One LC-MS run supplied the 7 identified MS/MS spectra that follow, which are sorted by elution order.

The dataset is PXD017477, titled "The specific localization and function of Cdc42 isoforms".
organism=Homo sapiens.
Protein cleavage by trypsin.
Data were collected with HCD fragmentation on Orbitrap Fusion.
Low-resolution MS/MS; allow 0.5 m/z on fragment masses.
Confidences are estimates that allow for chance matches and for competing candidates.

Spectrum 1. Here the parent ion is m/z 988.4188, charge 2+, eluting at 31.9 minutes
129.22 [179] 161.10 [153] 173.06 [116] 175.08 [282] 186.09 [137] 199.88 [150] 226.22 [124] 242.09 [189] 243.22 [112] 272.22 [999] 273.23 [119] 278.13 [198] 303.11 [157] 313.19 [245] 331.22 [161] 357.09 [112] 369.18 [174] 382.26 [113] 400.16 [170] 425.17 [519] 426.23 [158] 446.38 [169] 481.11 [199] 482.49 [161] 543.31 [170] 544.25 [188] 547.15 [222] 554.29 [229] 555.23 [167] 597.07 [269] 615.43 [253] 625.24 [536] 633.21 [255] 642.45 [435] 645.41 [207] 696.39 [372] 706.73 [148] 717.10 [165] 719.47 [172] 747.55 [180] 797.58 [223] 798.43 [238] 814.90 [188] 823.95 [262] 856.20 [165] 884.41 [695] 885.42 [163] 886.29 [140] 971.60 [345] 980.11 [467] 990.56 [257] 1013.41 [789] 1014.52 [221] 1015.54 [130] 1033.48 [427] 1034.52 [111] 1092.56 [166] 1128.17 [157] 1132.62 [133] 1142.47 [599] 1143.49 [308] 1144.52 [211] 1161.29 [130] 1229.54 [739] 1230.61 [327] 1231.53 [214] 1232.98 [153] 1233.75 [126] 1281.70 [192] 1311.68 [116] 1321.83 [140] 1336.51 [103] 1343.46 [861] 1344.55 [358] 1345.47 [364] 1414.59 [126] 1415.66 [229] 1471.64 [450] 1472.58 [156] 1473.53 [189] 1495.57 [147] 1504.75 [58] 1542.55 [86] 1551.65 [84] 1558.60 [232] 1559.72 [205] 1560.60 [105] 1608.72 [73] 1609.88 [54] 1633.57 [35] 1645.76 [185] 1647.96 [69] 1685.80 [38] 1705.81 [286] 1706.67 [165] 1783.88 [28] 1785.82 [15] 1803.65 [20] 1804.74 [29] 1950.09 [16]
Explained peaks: 175.08 is y1 +R, 278.13 is y2 +C, 425.17 is y3 +F, 554.29 is y4 +E, 625.24 is y5 +A, 696.39 is y6 +A, 884.41 is y8 +ST, 1013.41 is y9 +E, 1142.47 is y10 +E, 1229.54 is y11 +S, 615.43 is y11++, 1343.46 is y12 +N, 1414.59 is y13 +A, 1471.64 is y14 +G, 1558.60 is y15 +S, 1645.76 is y16 +S, 1803.65 is y18 +GT, 173.06 is b2 +AT, 331.22 is b4 +GT, 633.21 is b8, 1092.56 is b12, 1551.65 is b17, 1785.82 is y18-H2O, 313.19 is b4-H2O, 400.16 is b5-H2O, 544.25 is b7-H2O, 1783.88 is b19-H2O, 303.11 is a4, 426.23 is y3 isotope, 885.42 is y8 isotope, 1014.52 is y9 isotope, 1143.49 is y10 isotope, 1230.61 is y11 isotope, 1344.55 is y12 isotope, 1472.58 is y14 isotope, 1559.72 is y15 isotope
First choice: ATGTSSGANSEESTAAEFCR
Chance of being right: 0.90
Other candidates: none
From protein: Stromal interaction molecule 1 (STIM1, Q13586) | Taxon: Homo sapiens

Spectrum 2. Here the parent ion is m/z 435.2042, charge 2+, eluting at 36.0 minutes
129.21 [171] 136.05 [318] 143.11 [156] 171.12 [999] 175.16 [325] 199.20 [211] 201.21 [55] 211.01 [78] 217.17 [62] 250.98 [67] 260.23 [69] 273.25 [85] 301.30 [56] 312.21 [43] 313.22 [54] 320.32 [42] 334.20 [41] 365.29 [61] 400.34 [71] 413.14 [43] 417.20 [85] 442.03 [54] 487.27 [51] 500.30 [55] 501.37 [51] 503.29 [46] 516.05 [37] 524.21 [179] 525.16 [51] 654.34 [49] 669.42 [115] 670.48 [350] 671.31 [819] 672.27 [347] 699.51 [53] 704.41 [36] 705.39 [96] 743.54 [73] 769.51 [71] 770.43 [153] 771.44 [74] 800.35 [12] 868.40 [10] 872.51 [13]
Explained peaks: 175.16 is y1 +R, 524.21 is y4 +CMD, 671.31 is y5 +F, 770.43 is y6 +V, 199.20 is b2 +VV, 273.25 is y2-NH3, 654.34 is y5-NH3, 171.12 is a2, 525.16 is y4 isotope, 672.27 is y5 isotope, 771.44 is y6 isotope
First choice: VVFCMDR
Chance of being right: 0.90
Other candidates: none
From protein: DnaJ homolog subfamily C member 7 (DNAJC7, Q99615) | Taxon: Homo sapiens

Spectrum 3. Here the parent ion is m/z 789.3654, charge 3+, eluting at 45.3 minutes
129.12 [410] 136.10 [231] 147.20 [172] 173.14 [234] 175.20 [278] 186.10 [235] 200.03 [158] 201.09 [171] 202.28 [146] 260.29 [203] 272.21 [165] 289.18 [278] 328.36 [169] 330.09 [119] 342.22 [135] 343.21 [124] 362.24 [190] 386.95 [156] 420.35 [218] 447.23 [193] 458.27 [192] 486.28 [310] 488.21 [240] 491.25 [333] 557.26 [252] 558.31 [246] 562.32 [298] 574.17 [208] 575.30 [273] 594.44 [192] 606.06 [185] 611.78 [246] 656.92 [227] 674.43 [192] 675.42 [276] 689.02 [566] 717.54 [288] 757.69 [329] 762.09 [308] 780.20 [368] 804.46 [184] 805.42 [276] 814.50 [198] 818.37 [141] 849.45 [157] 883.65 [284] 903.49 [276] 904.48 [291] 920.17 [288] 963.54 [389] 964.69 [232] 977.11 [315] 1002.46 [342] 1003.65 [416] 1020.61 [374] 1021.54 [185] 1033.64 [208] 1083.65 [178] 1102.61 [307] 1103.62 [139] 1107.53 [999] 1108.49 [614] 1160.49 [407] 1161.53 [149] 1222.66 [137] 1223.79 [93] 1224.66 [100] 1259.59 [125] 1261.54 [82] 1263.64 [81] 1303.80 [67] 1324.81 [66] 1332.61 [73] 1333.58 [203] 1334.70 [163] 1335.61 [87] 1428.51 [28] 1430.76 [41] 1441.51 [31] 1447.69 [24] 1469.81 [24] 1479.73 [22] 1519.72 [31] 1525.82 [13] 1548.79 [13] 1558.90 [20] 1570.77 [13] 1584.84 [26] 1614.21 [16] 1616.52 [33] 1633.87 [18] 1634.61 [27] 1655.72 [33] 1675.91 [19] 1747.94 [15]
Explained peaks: 175.20 is y1 +R, 289.18 is y3 +GG, 420.35 is y4 +M, 491.25 is y5 +A, 562.32 is y6 +A, 675.42 is y7 +L, 849.45 is y9 +SS, 963.54 is y11 +GG, 1020.61 is y12 +G, 1107.53 is y13 +S, 1263.64 is y15 +GV, 575.30 is b6, 1160.49 is b15, 1259.59 is b16 +V, 272.21 is y3-NH3, 1430.76 is y18-H2O, 486.28 is b5-H2O, 557.26 is b6-H2O, 136.10 is immonium Y, 964.69 is y11 isotope, 1021.54 is y12 isotope, 1108.49 is y13 isotope, 1161.53 is b15 isotope
First choice: EPGGYAAAGSGGAGGVSGGGSSLAAMGGR
Chance of being right: 0.99
Other candidates: none
Modified residues: none | Calculated monoisotopic mass: 2365.0717 Da | Intensity explained: 36% | From protein: Transcription factor GATA-6 (GATA6, Q92908) | Taxon: Homo sapiens | Order not fixed by the main ion series: E1-A6, A7-G14

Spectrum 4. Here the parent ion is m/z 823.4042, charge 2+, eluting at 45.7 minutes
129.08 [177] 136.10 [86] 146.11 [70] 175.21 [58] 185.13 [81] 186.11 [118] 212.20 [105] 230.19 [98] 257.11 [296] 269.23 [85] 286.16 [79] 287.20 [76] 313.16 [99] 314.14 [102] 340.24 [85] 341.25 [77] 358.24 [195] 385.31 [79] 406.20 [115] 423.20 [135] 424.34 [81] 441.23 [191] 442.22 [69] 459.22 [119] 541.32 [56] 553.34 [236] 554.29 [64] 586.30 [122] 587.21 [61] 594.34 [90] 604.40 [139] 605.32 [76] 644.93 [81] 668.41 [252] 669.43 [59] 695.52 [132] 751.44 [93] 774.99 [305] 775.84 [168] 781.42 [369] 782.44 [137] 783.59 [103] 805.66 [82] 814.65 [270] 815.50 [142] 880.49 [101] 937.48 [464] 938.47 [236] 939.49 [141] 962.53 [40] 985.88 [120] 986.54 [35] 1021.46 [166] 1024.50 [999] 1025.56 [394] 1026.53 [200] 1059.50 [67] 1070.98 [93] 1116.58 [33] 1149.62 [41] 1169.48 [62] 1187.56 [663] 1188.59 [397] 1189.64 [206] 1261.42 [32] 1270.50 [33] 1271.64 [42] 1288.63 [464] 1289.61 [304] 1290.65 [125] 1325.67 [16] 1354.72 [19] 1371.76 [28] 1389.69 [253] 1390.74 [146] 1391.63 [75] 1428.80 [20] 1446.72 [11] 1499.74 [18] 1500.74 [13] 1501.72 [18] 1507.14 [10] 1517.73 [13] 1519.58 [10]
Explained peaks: 553.34 is y4, 668.41 is y5 +D, 781.42 is y6 +I, 880.49 is y7 +V, 937.48 is y8 +G, 1024.50 is y9 +S, 1187.56 is y10 +Y, 1288.63 is y11 +T, 644.93 is y11++, 1389.69 is y12 +T, 695.52 is y12++, 1517.73 is y13 +Q, 129.08 is b2 +AG, 257.11 is b3 +Q, 358.24 is b4 +T, 459.22 is b5 +T, 286.16 is y2-NH3, 1169.48 is y10-H2O, 1270.50 is y11-H2O, 1271.64 is y11-NH3, 1371.76 is y12-H2O, 340.24 is b4-H2O, 441.23 is b5-H2O, 604.40 is b6-H2O, 1325.67 is b13-H2O, 594.34 is a6 or y10++, 814.65 is precursor-H2O++, 136.10 is immonium Y, 554.29 is y4 isotope, 669.43 is y5 isotope, 782.44 is y6 isotope, 938.47 is y8 isotope, 1025.56 is y9 isotope, 1188.59 is y10 isotope, 1289.61 is y11 isotope, 1390.74 is y12 isotope
First choice: AGQTTYSGVIDCFRK
Chance of being right: 0.90
Other candidates: none

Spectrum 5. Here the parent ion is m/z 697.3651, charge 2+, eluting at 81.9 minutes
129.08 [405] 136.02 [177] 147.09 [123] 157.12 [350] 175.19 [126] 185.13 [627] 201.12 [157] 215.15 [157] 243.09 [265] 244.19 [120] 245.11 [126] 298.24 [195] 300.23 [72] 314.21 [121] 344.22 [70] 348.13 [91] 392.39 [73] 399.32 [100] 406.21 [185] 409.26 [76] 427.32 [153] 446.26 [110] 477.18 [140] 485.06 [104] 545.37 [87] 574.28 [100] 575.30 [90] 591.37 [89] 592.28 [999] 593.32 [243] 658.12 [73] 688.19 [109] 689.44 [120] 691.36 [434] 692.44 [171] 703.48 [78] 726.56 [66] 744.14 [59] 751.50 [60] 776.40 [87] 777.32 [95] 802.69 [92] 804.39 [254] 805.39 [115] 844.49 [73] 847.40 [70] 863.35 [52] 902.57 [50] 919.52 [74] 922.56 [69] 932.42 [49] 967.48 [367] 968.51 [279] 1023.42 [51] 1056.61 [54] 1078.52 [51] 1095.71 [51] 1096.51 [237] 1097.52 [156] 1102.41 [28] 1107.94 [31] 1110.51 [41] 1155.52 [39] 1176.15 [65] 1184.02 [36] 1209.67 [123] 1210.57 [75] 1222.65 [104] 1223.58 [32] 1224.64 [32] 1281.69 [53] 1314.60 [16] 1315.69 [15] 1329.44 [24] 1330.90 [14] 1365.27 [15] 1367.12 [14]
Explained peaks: 147.09 is y1 +K, 392.39 is y3 +MN, 592.28 is y5 +PC, 691.36 is y6 +V, 804.39 is y7 +I, 967.48 is y8 +Y, 1096.51 is y9 +E, 1209.67 is y10 +L, 185.13 is b2 +LA, 298.24 is b3 +L, 427.32 is b4 +E, 703.48 is b6 +YI, 129.08 is y1-H2O, 243.09 is y2-H2O, 477.18 is y4-H2O, 574.28 is y5-H2O, 1078.52 is y9-H2O, 409.26 is b4-H2O, 157.12 is a2, 399.32 is a4, 688.19 is precursor-H2O++, 136.02 is immonium Y, 593.32 is y5 isotope, 692.44 is y6 isotope, 805.39 is y7 isotope, 968.51 is y8 isotope, 1097.52 is y9 isotope, 1210.57 is y10 isotope
First choice: LALEYIVPCMNK
Chance of being right: 0.90
Other candidates: none
From protein: Egl nine homolog 1 (EGLN1, Q9GZT9) | Taxon: Homo sapiens

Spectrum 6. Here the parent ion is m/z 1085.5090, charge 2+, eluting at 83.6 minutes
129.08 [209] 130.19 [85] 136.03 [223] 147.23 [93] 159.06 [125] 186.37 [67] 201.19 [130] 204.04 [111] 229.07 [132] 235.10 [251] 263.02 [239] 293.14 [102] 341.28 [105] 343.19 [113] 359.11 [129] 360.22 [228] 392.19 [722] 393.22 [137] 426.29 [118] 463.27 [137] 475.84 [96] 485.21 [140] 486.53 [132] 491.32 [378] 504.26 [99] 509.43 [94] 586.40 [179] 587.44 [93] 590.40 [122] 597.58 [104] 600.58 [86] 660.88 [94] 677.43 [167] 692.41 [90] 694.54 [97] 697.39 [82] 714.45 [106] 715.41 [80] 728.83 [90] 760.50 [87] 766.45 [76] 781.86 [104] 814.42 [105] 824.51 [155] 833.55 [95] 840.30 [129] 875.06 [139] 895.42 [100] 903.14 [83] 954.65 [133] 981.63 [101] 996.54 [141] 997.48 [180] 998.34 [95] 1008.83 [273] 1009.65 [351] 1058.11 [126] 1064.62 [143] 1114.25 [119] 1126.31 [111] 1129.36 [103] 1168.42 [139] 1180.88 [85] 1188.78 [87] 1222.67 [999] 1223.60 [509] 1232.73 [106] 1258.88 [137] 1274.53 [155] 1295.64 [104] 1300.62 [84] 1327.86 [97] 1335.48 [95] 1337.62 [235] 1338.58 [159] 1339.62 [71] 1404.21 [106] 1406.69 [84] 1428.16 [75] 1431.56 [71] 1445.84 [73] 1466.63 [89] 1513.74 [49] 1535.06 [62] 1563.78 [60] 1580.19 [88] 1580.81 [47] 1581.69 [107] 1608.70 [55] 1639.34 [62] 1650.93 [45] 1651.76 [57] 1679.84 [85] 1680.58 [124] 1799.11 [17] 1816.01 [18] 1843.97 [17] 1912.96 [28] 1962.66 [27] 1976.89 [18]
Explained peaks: 360.22 is y3 +ANR, 677.43 is y6 +CTL, 824.51 is y7 +F, 895.42 is y8 +A, 996.54 is y9 +T, 1222.67 is y11 +PE, 1337.62 is y12 +D, 1466.63 is y13 +E, 1580.81 is y14 +N, 1679.84 is y15 +V, 954.65 is y17++ +EV, 392.19 is b3 +VYE, 491.32 is b4 +V, 590.40 is b5 +V, 833.55 is b7 +NE, 343.19 is y3-NH3, 1563.78 is y14-NH3, 235.10 is a2, 463.27 is a4, 136.03 is immonium Y, 393.22 is b3 isotope, 1223.60 is y11 isotope, 1338.58 is y12 isotope
First choice: VYEVVNEDPETAFCTLANR
Chance of being right: 0.90
Other candidates: none
From protein: Ubiquitin carboxyl-terminal hydrolase 16 (USP16, Q9Y5T5) | Taxon: Homo sapiens

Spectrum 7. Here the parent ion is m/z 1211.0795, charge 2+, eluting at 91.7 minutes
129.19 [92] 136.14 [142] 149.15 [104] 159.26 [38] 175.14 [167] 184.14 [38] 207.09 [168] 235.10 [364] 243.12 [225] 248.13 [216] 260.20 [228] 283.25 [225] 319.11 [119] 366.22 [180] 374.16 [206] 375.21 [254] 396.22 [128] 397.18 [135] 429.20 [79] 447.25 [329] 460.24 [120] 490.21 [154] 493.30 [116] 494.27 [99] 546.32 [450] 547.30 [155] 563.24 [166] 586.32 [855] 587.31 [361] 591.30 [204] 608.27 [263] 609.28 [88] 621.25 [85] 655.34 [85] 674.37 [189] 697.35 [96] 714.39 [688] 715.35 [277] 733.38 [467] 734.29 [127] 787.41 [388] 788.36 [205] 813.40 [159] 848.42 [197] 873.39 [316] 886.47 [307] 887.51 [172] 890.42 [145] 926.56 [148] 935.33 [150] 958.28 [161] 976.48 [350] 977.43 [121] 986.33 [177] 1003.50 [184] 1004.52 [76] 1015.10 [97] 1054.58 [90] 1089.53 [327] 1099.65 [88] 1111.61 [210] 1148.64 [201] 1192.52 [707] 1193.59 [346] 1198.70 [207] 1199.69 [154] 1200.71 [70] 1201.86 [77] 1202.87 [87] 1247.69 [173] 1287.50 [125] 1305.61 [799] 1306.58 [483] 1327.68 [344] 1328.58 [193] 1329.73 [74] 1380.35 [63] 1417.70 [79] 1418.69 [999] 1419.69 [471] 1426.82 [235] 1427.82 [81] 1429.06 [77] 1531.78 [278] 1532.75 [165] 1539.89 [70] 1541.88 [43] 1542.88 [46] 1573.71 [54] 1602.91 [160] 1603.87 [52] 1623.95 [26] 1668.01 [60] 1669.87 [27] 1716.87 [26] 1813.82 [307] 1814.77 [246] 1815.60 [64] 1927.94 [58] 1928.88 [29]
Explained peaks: 175.14 is y1 +R, 375.21 is y3 +AE, 490.21 is y4 +D, 733.38 is y7 +GSV, 848.42 is y8 +D, 976.48 is y9 +Q, 1089.53 is y10 +I, 1192.52 is y11 +C, 1305.61 is y12 +L, 1418.69 is y13 +I, 1531.78 is y14 +I, 1602.91 is y15 +A, 1716.87 is y16 +N, 1813.82 is y17 +P, 1927.94 is y18 +N, 235.10 is b2 +AY, 366.22 is b3 +M, 608.27 is b5 +QN, 890.42 is b8 +PNA, 1003.50 is b9 +I, 1573.71 is b14, 591.30 is b5-NH3, 873.39 is b8-NH3, 986.33 is b9-NH3, 1099.65 is b10-NH3, 207.09 is a2, 1417.70 is a13, 136.14 is immonium Y, 609.28 is b5 isotope, 734.29 is y7 isotope, 977.43 is y9 isotope, 1004.52 is b9 isotope, 1193.59 is y11 isotope, 1306.58 is y12 isotope, 1419.69 is y13 isotope, 1532.75 is y14 isotope, 1603.87 is y15 isotope, 1814.77 is y17 isotope, 1928.88 is y18 isotope
First choice: AYMQNPNAIILCIQDGSVDAER
Chance of being right: 0.90
Other candidates: none
From protein: Dynamin-like GTPase OPA1, mitochondrial (OPA1, O60313) | Taxon: Homo sapiens